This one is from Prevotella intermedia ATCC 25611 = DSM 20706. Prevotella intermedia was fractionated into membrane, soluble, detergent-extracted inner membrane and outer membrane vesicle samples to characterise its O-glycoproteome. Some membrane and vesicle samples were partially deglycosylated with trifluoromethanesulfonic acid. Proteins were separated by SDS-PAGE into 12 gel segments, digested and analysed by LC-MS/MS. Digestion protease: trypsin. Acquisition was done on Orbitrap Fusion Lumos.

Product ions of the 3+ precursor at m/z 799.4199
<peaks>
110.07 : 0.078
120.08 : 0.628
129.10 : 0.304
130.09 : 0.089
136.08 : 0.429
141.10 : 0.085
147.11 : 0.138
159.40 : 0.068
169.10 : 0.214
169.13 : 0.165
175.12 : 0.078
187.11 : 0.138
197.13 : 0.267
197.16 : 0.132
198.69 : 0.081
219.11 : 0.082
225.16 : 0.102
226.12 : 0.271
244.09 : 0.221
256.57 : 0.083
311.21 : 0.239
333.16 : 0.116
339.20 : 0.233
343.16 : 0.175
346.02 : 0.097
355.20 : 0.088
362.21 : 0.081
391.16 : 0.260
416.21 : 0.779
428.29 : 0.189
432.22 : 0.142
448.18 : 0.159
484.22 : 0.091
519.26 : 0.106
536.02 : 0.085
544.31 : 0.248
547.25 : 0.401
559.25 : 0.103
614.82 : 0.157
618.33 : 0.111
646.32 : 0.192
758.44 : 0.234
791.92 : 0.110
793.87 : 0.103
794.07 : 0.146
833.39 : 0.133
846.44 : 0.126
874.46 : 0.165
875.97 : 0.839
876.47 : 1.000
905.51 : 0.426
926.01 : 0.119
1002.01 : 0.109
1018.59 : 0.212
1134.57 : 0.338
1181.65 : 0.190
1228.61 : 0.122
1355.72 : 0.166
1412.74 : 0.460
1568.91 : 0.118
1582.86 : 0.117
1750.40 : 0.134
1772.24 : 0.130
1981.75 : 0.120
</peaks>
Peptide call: VGFQDVPAGIGSSYIFTLKPGDK 99%
Modified residues: none
Molecular formula: C111H170N26O33
Error: -1.9 ppm
Explained intensity: 72%
Protein: Na(+)-translocating NADH-quinone reductase subunit F (nqrF, A0A2A6EE71)
Position in protein: 245-267
Cleavage: one end was not made by the enzyme
Residues whose order the peaks leave open: V1-Q4, P7-A8, G9-I10, T17-L18, P20-D22
Interpreted peaks:
m/z 120.08: Imm-F
m/z 129.10: a2
m/z 130.09: y1-NH3
m/z 136.08: Imm-Y
m/z 141.10: int. PA-CO
m/z 147.11: y1
m/z 169.10: int. PA
m/z 169.13: int. VP-CO
m/z 197.13: int. VP
m/z 226.12: int. PAG
m/z 244.09: int. QD
m/z 333.16: int. GFQ
m/z 339.20: int. PAGI
m/z 343.16: int. QDV
m/z 362.21: int. IFT
m/z 391.16: int. FQD
m/z 416.21: y4
m/z 432.22: b4
m/z 448.18: int. GFQD
m/z 519.26: a5
m/z 544.31: y5
m/z 547.25: b5
m/z 618.33: a6
m/z 646.32: b6
m/z 758.44: y7
m/z 791.92: y15^2+
m/z 875.97: y17^2+
m/z 876.47: y17^2+ isotope
m/z 905.51: y8
m/z 1018.59: y9
m/z 1181.65: y10
m/z 1355.72: y12
m/z 1412.74: y13
m/z 1582.86: y15